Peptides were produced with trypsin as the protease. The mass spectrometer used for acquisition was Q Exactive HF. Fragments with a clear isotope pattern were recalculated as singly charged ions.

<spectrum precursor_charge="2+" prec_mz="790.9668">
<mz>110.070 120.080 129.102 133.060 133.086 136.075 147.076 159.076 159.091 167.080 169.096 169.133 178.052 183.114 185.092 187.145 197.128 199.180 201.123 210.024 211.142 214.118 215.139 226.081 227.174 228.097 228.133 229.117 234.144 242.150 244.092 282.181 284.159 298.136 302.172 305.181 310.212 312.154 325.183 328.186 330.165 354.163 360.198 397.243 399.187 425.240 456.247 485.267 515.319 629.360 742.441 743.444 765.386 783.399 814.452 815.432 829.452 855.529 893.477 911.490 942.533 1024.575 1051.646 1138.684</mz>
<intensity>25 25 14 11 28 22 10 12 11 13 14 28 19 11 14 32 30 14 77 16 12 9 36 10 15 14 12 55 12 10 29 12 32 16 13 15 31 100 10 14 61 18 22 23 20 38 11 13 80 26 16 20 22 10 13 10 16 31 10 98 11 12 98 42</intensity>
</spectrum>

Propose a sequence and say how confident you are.
DLTLSPVLLNPLASK [99%]

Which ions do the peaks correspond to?
129.10 → y1-H2O
159.08 → internal AS
167.08 → internal SP-H2O
169.13 → internal PV-CO
185.09 → internal SP
187.15 → internal LT-CO
197.13 → internal PV
199.18 → internal LL-CO
201.12 → a2
211.14 → internal PL
215.14 → internal LT
227.17 → internal LL
228.13 → internal LN
229.12 → b2
234.14 → y2
282.18 → internal PLA
284.16 → internal SPV
302.17 → a3
305.18 → y3
310.21 → internal PVL
312.15 → b3-H2O
325.18 → internal LNP
330.17 → b3
397.24 → internal LSPV
425.24 → b4-H2O
515.32 → y5
629.36 → y6
742.44 → y7
855.53 → y8
1051.65 → y10
1138.68 → y11